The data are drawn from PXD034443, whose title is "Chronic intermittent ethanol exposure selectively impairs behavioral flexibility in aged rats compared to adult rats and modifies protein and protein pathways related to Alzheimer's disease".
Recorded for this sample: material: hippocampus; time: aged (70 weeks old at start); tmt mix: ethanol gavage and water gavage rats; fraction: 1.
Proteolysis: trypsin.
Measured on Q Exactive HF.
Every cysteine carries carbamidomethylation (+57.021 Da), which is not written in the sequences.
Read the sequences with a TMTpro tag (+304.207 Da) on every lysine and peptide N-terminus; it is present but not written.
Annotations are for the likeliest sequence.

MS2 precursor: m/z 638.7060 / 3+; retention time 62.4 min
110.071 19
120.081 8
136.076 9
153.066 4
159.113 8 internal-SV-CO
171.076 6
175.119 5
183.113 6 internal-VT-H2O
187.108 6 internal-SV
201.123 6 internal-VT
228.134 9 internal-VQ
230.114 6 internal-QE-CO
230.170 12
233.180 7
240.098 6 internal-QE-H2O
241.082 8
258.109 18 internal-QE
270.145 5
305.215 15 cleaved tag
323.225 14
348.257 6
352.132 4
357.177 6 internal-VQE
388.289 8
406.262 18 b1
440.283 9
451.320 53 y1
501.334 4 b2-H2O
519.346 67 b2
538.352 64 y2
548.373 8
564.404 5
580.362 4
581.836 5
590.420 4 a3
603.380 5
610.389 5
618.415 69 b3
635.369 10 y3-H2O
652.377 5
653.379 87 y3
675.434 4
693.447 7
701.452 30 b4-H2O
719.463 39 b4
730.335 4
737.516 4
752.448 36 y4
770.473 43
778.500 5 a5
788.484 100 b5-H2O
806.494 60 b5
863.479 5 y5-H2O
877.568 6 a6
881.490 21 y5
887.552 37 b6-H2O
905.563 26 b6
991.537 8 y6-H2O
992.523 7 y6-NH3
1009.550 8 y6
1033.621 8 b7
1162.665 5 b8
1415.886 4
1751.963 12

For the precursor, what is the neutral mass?
The m/z less the proton mass (1.00728), all multiplied by 3, is 1913.096 Da.

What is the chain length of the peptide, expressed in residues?
Residue count: 12.

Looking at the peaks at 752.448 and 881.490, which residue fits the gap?
The interval measures 129.042 and matches glutamate (E), residue mass 129.043.

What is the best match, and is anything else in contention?
TIVTSVQEVDSK - very strong, 99%

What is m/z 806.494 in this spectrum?
Identity of m/z 806.494: b5 - the first 5 residues (TIVTS), charge 1+.